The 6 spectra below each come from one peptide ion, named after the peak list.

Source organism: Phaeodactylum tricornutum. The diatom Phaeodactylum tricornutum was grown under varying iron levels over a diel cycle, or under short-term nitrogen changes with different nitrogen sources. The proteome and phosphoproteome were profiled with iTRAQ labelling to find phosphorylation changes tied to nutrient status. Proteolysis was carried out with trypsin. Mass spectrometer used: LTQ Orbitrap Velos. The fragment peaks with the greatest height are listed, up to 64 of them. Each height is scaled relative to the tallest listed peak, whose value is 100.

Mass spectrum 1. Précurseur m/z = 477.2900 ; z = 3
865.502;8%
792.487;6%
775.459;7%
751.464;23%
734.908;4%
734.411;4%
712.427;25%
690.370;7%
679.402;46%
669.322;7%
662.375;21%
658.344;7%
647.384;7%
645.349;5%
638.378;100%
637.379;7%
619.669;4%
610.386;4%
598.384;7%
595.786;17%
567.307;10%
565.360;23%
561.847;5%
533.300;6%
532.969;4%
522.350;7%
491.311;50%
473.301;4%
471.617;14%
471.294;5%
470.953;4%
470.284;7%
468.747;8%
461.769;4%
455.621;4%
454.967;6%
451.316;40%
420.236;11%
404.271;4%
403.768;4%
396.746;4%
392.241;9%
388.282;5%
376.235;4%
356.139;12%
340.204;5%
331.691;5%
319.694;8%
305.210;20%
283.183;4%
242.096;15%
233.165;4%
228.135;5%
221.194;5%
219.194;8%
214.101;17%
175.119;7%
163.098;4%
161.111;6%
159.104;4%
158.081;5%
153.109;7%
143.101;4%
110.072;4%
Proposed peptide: [iTRAQ8plex]-SVFINNK[iTRAQ8plex]
ID confidence: 0.99
Modified residues: an iTRAQ 8-plex tag on the N-terminus and an iTRAQ 8-plex tag on K7
Calculated monoisotopic mass: 1428.8550 Da
Share of listed intensity explained: 58%
Bonds covered: 6 of 6
Source protein: Uncharacterized protein (PHATRDRAFT_42663, B7FP39)
Protein's organism: Phaeodactylum tricornutum
Annotated peaks:
865.502;8% "b5"
792.487;6% "y4"
775.459;7% "y4-NH3"
751.464;23% "b4"
734.908;4% "unknown"
734.411;4% "unknown"
712.427;25% "unknown"
690.370;7% "unknown"
679.402;46% "y3"
669.322;7% "unknown"
662.375;21% "y3-NH3"
658.344;7% "unknown"
647.384;7% "unknown"
645.349;5% "unknown"
638.378;100% "b3"
637.379;7% "unknown"
619.669;4% "unknown"
610.386;4% "a3"
598.384;7% "unknown"
595.786;17% "unknown"
567.307;10% "unknown"
565.360;23% "y2"
561.847;5% "unknown"
533.300;6% "unknown"
532.969;4% "unknown"
522.350;7% "unknown"
491.311;50% "b2"
473.301;4% "b2-H2O"
471.617;14% "precursor-NH3^3"
471.294;5% "unknown"
470.953;4% "unknown"
470.284;7% "y5^2"
468.747;8% "unknown"
461.769;4% "y5-NH3^2"
455.621;4% "unknown"
454.967;6% "unknown"
451.316;40% "y1"
420.236;11% "unknown"
404.271;4% "unknown"
403.768;4% "unknown"
396.746;4% "y4^2"
392.241;9% "b1"
388.282;5% "unknown"
376.235;4% "unknown"
356.139;12% "unknown"
340.204;5% "y3^2"
331.691;5% "y3-NH3^2"
319.694;8% "unknown"
305.210;20% "whole tag"
283.183;4% "y2^2"
242.096;15% "unknown"
233.165;4% "unknown"
228.135;5% "int. IN"
221.194;5% "unknown"
219.194;8% "unknown"
214.101;17% "unknown"
175.119;7% "unknown"
163.098;4% "unknown"
161.111;6% "unknown"
159.104;4% "unknown"
158.081;5% "unknown"
153.109;7% "unknown"
143.101;4% "unknown"
110.072;4% "unknown"

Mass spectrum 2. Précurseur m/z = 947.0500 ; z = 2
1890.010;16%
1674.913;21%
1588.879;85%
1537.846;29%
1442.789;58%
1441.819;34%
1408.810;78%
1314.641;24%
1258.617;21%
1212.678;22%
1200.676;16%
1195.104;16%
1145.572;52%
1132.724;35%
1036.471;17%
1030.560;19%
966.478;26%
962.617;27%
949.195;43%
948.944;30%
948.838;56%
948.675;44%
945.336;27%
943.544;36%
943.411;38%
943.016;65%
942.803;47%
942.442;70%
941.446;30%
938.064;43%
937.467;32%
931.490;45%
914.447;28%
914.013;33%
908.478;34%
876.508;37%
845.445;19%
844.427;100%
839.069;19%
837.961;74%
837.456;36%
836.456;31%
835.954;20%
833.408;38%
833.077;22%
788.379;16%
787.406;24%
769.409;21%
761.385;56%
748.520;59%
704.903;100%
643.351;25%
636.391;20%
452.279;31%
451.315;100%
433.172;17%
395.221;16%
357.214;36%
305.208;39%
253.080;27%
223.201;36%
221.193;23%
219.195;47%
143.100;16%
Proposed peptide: [iTRAQ8plex]-FGHDAVVDALLK[iTRAQ8plex]
ID confidence: 0.98
Modified residues: an iTRAQ 8-plex tag on the N-terminus and an iTRAQ 8-plex tag on K12
Calculated monoisotopic mass: 1892.0981 Da
Share of listed intensity explained: 21%
Bonds covered: 6 of 11
Source protein: Ankyrin (PTTT1_LOCUS8940, A0A8J9S0G6)
Protein's organism: Phaeodactylum tricornutum
Annotated peaks:
1890.010;16% "unknown"
1674.913;21% "unknown"
1588.879;85% "unknown"
1537.846;29% "unknown"
1442.789;58% "b11"
1441.819;34% "y11"
1408.810;78% "unknown"
1314.641;24% "unknown"
1258.617;21% "unknown"
1212.678;22% "unknown"
1200.676;16% "unknown"
1195.104;16% "unknown"
1145.572;52% "b8"
1132.724;35% "y8"
1036.471;17% "unknown"
1030.560;19% "b7"
966.478;26% "unknown"
962.617;27% "y6"
949.195;43% "unknown"
948.944;30% "unknown"
948.838;56% "unknown"
948.675;44% "unknown"
945.336;27% "unknown"
943.544;36% "unknown"
943.411;38% "unknown"
943.016;65% "unknown"
942.803;47% "unknown"
942.442;70% "unknown"
941.446;30% "unknown"
938.064;43% "unknown"
937.467;32% "unknown"
931.490;45% "b6"
914.447;28% "unknown"
914.013;33% "unknown"
908.478;34% "unknown"
876.508;37% "unknown"
845.445;19% "unknown"
844.427;100% "unknown"
839.069;19% "unknown"
837.961;74% "unknown"
837.456;36% "unknown"
836.456;31% "unknown"
835.954;20% "unknown"
833.408;38% "unknown"
833.077;22% "unknown"
788.379;16% "unknown"
787.406;24% "unknown"
769.409;21% "unknown"
761.385;56% "b4"
748.520;59% "y4"
704.903;100% "unknown"
643.351;25% "unknown"
636.391;20% "unknown"
452.279;31% "b1"
451.315;100% "y1"
433.172;17% "unknown"
395.221;16% "unknown"
357.214;36% "unknown"
305.208;39% "unknown"
253.080;27% "unknown"
223.201;36% "unknown"
221.193;23% "unknown"
219.195;47% "unknown"
143.100;16% "unknown"

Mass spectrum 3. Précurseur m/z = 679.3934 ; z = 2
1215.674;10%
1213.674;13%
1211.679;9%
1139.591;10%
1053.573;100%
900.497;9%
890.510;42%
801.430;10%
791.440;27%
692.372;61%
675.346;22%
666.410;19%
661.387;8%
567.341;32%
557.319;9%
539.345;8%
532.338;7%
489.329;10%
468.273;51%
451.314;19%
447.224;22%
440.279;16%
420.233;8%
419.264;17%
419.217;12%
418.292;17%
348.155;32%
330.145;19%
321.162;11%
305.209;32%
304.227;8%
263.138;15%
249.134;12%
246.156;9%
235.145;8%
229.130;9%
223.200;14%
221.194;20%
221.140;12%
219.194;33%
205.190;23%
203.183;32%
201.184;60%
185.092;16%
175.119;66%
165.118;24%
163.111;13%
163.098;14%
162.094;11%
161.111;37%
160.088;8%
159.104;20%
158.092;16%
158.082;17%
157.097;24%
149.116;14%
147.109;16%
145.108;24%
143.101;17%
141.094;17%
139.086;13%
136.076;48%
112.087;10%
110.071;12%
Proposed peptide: [iTRAQ8plex]-YVVPSYVAR
ID confidence: 0.99
Modified residues: an iTRAQ 8-plex tag on the N-terminus
Calculated monoisotopic mass: 1356.7708 Da
Share of listed intensity explained: 38%
Bonds covered: 5 of 8
Source protein: Uncharacterized protein (PTTT1_LOCUS9374, A0A8J9X1K2)
Protein's organism: Phaeodactylum tricornutum
Annotated peaks:
1215.674;10% "unknown"
1213.674;13% "unknown"
1211.679;9% "unknown"
1139.591;10% "unknown"
1053.573;100% "unknown"
900.497;9% "unknown"
890.510;42% "y8"
801.430;10% "unknown"
791.440;27% "y7"
692.372;61% "y6"
675.346;22% "y6-NH3"
666.410;19% "b3"
661.387;8% "unknown"
567.341;32% "b2"
557.319;9% "unknown"
539.345;8% "a2"
532.338;7% "unknown"
489.329;10% "unknown"
468.273;51% "b1"
451.314;19% "unknown"
447.224;22% "int. VPSY"
440.279;16% "a1"
420.233;8% "unknown"
419.264;17% "unknown"
419.217;12% "unknown"
418.292;17% "unknown"
348.155;32% "int. PSY"
330.145;19% "int. PSY-H2O"
321.162;11% "unknown"
305.209;32% "unknown"
304.227;8% "unknown"
263.138;15% "unknown"
249.134;12% "unknown"
246.156;9% "y2"
235.145;8% "unknown"
229.130;9% "y2-NH3"
223.200;14% "unknown"
221.194;20% "unknown"
221.140;12% "unknown"
219.194;33% "unknown"
205.190;23% "unknown"
203.183;32% "unknown"
201.184;60% "unknown"
185.092;16% "unknown"
175.119;66% "y1"
165.118;24% "unknown"
163.111;13% "unknown"
163.098;14% "unknown"
162.094;11% "unknown"
161.111;37% "unknown"
160.088;8% "unknown"
159.104;20% "unknown"
158.092;16% "y1-NH3"
158.082;17% "unknown"
157.097;24% "unknown"
149.116;14% "unknown"
147.109;16% "unknown"
145.108;24% "unknown"
143.101;17% "unknown"
141.094;17% "unknown"
139.086;13% "unknown"
136.076;48% "Y immonium"
112.087;10% "R-NH3 immonium"
110.071;12% "unknown"

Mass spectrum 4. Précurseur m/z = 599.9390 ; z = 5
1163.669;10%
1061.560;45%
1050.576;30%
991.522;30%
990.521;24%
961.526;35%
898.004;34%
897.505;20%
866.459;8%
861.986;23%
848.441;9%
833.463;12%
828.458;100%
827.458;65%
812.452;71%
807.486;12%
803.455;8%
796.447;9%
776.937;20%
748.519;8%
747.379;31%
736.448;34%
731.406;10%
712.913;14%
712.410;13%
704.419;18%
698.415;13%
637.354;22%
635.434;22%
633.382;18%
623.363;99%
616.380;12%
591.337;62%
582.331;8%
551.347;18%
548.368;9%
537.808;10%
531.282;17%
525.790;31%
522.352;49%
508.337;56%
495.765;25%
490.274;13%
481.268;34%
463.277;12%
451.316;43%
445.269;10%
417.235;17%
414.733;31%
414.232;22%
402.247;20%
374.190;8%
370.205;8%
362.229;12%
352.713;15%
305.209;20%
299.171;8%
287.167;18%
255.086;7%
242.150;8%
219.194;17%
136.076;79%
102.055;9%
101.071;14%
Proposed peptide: [iTRAQ8plex]-GTQLEAGLQAVAEK[iTRAQ8plex]YPDTLGAVR
ID confidence: 0.99
Modified residues: an iTRAQ 8-plex tag on the N-terminus and an iTRAQ 8-plex tag on K14
Calculated monoisotopic mass: 2994.6600 Da
Share of listed intensity explained: 45%
Bonds covered: 16 of 22
Source protein: acetylornithine transaminase (PHATRDRAFT_50577, B7GEJ6)
Protein's organism: Phaeodactylum tricornutum
Annotated peaks:
1163.669;10% "unknown"
1061.560;45% "unknown"
1050.576;30% "unknown"
991.522;30% "y9"
990.521;24% "unknown"
961.526;35% "b7"
898.004;34% "y14^2 iso1"
897.505;20% "y14^2"
866.459;8% "unknown"
861.986;23% "y13^2"
848.441;9% "unknown"
833.463;12% "b5"
828.458;100% "y8"
827.458;65% "unknown"
812.452;71% "y12^2"
807.486;12% "unknown"
803.455;8% "y12-H2O^2"
796.447;9% "int. AEK[iTRAQ8plex]Y"
776.937;20% "y11^2"
748.519;8% "unknown"
747.379;31% "unknown"
736.448;34% "unknown"
731.406;10% "y7"
712.913;14% "y10^2 iso1"
712.410;13% "y10^2"
704.419;18% "b4"
698.415;13% "unknown"
637.354;22% "unknown"
635.434;22% "unknown"
633.382;18% "int. AEK[iTRAQ8plex]"
623.363;99% "unknown"
616.380;12% "y6"
591.337;62% "b3"
582.331;8% "unknown"
551.347;18% "unknown"
548.368;9% "unknown"
537.808;10% "unknown"
531.282;17% "unknown"
525.790;31% "unknown"
522.352;49% "unknown"
508.337;56% "unknown"
495.765;25% "unknown"
490.274;13% "unknown"
481.268;34% "unknown"
463.277;12% "b2"
451.316;43% "unknown"
445.269;10% "b2-H2O"
417.235;17% "unknown"
414.733;31% "y8^2"
414.232;22% "unknown"
402.247;20% "y4"
374.190;8% "unknown"
370.205;8% "int. AGLQ"
362.229;12% "b1"
352.713;15% "unknown"
305.209;20% "unknown"
299.171;8% "int. GLQ"
287.167;18% "unknown"
255.086;7% "unknown"
242.150;8% "int. AGL"
219.194;17% "unknown"
136.076;79% "Y immonium"
102.055;9% "E immonium"
101.071;14% "Q immonium"

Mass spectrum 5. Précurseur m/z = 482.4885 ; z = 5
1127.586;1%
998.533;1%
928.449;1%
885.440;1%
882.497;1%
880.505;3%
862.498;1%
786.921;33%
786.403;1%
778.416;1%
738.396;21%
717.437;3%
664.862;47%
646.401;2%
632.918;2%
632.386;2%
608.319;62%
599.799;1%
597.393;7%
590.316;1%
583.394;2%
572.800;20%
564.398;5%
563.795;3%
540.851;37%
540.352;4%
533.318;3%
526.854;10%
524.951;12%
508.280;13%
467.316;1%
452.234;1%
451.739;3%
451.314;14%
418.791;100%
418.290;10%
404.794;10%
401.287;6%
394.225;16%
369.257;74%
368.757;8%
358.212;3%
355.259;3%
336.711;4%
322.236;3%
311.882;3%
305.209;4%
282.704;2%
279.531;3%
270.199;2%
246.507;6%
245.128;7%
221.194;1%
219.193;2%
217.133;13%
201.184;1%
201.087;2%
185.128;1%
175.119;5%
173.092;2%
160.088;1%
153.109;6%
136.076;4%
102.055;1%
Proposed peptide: [iTRAQ8plex]-K[iTRAQ8plex]VPFLAELDDRDLLR
ID confidence: 0.99
Modified residues: an iTRAQ 8-plex tag on the N-terminus and an iTRAQ 8-plex tag on K1
Calculated monoisotopic mass: 2407.4049 Da
Share of listed intensity explained: 80%
Bonds covered: 12 of 14
Source protein: cGMP-dependent protein kinase (PHATRDRAFT_3120, B7FQ87)
Protein's organism: Phaeodactylum tricornutum
Annotated peaks:
1127.586;1% "unknown"
998.533;1% "y8-NH3"
928.449;1% "unknown"
885.440;1% "y7-NH3"
882.497;1% "unknown"
880.505;3% "unknown"
862.498;1% "unknown"
786.921;33% "y13^2"
786.403;1% "unknown"
778.416;1% "y13-NH3^2"
738.396;21% "y12^2"
717.437;3% "unknown"
664.862;47% "y11^2"
646.401;2% "unknown"
632.918;2% "b6^2"
632.386;2% "unknown"
608.319;62% "y10^2"
599.799;1% "unknown"
597.393;7% "b5^2"
590.316;1% "unknown"
583.394;2% "unknown"
572.800;20% "y9^2"
564.398;5% "unknown"
563.795;3% "y9-H2O^2"
540.851;37% "b4^2"
540.352;4% "unknown"
533.318;3% "unknown"
526.854;10% "unknown"
524.951;12% "y13^3"
508.280;13% "y8^2"
467.316;1% "b3^2"
452.234;1% "unknown"
451.739;3% "y7^2"
451.314;14% "unknown"
418.791;100% "b2^2"
418.290;10% "unknown"
404.794;10% "unknown"
401.287;6% "y3"
394.225;16% "y6^2"
369.257;74% "b1^2"
368.757;8% "unknown"
358.212;3% "int. PFL"
355.259;3% "unknown"
336.711;4% "y5^2"
322.236;3% "unknown"
311.882;3% "unknown"
305.209;4% "unknown"
282.704;2% "unknown"
279.531;3% "unknown"
270.199;2% "unknown"
246.507;6% "unknown"
245.128;7% "int. PF"
221.194;1% "unknown"
219.193;2% "unknown"
217.133;13% "int. PF-CO"
201.184;1% "unknown"
201.087;2% "int. AE"
185.128;1% "int. LA"
175.119;5% "y1"
173.092;2% "int. AE-CO"
160.088;1% "unknown"
153.109;6% "unknown"
136.076;4% "unknown"
102.055;1% "E immonium"

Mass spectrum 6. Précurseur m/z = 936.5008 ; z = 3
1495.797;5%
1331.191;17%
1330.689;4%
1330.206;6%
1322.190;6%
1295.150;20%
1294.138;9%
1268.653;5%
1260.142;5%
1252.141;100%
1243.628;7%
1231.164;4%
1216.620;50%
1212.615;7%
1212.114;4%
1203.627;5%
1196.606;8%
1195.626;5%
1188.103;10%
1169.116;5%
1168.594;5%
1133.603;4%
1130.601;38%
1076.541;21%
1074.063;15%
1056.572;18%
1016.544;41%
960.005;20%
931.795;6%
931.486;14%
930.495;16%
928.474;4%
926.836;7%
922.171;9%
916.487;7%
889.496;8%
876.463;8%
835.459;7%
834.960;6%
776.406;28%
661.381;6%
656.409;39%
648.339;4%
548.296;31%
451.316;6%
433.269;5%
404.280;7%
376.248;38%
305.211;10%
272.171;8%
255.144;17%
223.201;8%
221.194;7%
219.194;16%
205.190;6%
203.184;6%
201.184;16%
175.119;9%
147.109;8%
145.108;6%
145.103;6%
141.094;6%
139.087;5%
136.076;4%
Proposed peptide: [iTRAQ8plex]-AGDLDISYGVAASARPTSDLASLPR
ID confidence: 0.99
Modified residues: an iTRAQ 8-plex tag on the N-terminus
Calculated monoisotopic mass: 2806.4768 Da
Share of listed intensity explained: 60%
Bonds covered: 15 of 24
Source protein: Gfo/Idh/MocA-like oxidoreductase N-terminal domain-containing protein (PHATRDRAFT_49287, B7GA38)
Protein's organism: Phaeodactylum tricornutum
Annotated peaks:
1495.797;5% "y15-NH3"
1331.191;17% "unknown"
1330.689;4% "unknown"
1330.206;6% "unknown"
1322.190;6% "unknown"
1295.150;20% "unknown"
1294.138;9% "unknown"
1268.653;5% "b23^2"
1260.142;5% "b23-NH3^2"
1252.141;100% "unknown"
1243.628;7% "unknown"
1231.164;4% "unknown"
1216.620;50% "y24^2"
1212.615;7% "b22^2 iso1"
1212.114;4% "b22^2"
1203.627;5% "unknown"
1196.606;8% "b9"
1195.626;5% "y11-NH3"
1188.103;10% "y23^2"
1169.116;5% "unknown"
1168.594;5% "b21^2"
1133.603;4% "unknown"
1130.601;38% "y22^2"
1076.541;21% "b19^2"
1074.063;15% "y21^2"
1056.572;18% "y10"
1016.544;41% "y20^2"
960.005;20% "y19^2"
931.795;6% "unknown"
931.486;14% "unknown"
930.495;16% "precursor-H2O^3"
928.474;4% "unknown"
926.836;7% "unknown"
922.171;9% "unknown"
916.487;7% "y18^2"
889.496;8% "b6"
876.463;8% "b15^2"
835.459;7% "y17^2 iso1"
834.960;6% "y17^2"
776.406;28% "b5"
661.381;6% "b4"
656.409;39% "y6"
648.339;4% "unknown"
548.296;31% "b3"
451.316;6% "unknown"
433.269;5% "b2"
404.280;7% "unknown"
376.248;38% "b1"
305.211;10% "whole tag"
272.171;8% "y2"
255.144;17% "y2-NH3"
223.201;8% "unknown"
221.194;7% "unknown"
219.194;16% "unknown"
205.190;6% "unknown"
203.184;6% "unknown"
201.184;16% "unknown"
175.119;9% "y1"
147.109;8% "unknown"
145.108;6% "unknown"
145.103;6% "unknown"
141.094;6% "unknown"
139.087;5% "unknown"
136.076;4% "Y immonium"